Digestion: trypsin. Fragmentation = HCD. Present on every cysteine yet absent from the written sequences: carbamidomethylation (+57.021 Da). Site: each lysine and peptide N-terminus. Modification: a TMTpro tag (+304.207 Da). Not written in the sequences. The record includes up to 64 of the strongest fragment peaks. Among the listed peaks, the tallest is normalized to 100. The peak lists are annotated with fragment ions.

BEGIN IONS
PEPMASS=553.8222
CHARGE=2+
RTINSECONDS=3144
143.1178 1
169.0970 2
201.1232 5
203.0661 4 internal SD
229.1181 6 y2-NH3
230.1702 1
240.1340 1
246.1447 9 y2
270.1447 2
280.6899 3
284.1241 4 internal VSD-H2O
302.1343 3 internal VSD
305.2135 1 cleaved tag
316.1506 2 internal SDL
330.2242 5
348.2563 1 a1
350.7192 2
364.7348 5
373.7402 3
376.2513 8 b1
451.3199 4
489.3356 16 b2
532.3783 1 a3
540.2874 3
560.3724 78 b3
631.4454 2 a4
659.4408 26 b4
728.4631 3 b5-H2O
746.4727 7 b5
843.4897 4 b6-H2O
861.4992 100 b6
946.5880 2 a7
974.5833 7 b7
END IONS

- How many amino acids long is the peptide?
  The peptide has 8 residues.

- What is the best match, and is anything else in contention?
  1. ALAVSDLN, probability 99%

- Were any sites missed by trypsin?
  No missed sites.

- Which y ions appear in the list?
  y2.

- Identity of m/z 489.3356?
  mz=489.3356; ion=b2; description=the first 2 residues (AL), charge 1+

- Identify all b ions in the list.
  b1, b2, b3, b4, b5, b6 and b7.